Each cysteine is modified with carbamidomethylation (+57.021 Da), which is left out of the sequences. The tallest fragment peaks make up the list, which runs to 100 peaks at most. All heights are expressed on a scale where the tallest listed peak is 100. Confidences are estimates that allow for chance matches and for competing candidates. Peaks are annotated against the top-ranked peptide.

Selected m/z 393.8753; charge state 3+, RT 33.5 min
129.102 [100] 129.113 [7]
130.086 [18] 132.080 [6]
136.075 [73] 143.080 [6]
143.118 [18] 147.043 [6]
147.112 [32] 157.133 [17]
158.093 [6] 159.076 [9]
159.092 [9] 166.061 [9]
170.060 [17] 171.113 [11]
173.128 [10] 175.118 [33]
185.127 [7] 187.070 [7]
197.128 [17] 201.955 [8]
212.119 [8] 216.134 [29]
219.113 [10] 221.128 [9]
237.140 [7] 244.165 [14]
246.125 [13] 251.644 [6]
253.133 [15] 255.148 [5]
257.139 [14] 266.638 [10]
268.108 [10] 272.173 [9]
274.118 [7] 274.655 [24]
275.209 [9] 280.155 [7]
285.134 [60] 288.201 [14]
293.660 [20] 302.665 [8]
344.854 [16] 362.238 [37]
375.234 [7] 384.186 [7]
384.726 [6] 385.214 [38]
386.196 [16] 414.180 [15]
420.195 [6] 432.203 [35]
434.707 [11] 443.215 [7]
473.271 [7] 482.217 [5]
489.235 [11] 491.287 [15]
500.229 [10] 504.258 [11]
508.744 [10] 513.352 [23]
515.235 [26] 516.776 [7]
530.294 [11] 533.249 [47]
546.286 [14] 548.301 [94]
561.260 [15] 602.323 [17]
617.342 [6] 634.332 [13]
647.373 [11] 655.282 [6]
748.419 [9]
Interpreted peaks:
y1+ +K 147.11
y2+ +K 275.21
y3+ +S 362.24
y4+ +E 491.29
y5+ +G 548.30
y5++ 274.66
y6+ +V 647.37
y7+ +T 748.42
y9++ +HF 516.78
y9+++ 344.85
b2+ +FH 285.13
b3+ +F 432.20
b4+ +T 533.25
y1-H2O+ 129.10
y1-NH3+ 130.09
y4-H2O+ 473.27
y4-H2O++ 237.14
y5-H2O+ 530.29
b4-H2O+ 515.24
b9-NH3++ 508.74
a2+ 257.14
Peptide: FHFTVGESKK
Estimated probability: 99%
Modifications: none
Calculated mass: 1178.6084 Da
Cleavages seen: 9 of 9
Precursor neutral mass: 1178.604 Da
Termini: one end was not made by the enzyme
Stretches of unproven order: none

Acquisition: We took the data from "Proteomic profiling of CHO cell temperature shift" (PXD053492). The sample was obtained from Cricetulus griseus. Cells were lysed in RIPA buffer with sonication, then digested with trypsin by semi-automated SP3. Peptides were separated by nano C18 reversed-phase LC with a 150 min gradient and analysed by Orbitrap DDA (top 20 HCD) in positive mode. Sample details: strain: CHO-K1 (monoclonal antibody producing); material: cells; medium: SFM-II; treatment: temperature shift to 31 °C. Cleavage enzyme: trypsin. How were the spectra acquired? On Orbitrap Eclipse, using HCD.